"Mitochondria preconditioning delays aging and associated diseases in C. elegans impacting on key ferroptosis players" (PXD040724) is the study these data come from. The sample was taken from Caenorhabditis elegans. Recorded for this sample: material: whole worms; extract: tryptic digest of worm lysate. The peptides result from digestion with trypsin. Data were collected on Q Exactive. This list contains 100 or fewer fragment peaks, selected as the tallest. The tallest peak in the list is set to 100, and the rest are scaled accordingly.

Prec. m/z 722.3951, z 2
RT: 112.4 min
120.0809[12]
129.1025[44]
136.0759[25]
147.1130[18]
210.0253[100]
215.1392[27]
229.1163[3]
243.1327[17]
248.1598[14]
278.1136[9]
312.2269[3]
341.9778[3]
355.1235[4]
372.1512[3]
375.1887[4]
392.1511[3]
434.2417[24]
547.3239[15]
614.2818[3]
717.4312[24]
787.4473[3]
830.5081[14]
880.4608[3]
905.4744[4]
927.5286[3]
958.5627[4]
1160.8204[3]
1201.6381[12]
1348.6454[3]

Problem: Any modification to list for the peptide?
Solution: No.

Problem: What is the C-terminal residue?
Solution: Lysine, symbol K.

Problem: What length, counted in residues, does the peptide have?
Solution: The peptide is 12 residues long.

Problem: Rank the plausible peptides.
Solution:
  IEDQQLGIIWTK | 99%

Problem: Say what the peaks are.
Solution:
129.1025  y1-H2O
215.1392  a2
717.4312  y6
434.2417  y3
147.1130  y1
243.1327  b2
547.3239  y4
830.5081  y7
248.1598  y2
1201.6381  y10
958.5627  y8
372.1512  int(DQQ)
614.2818  b5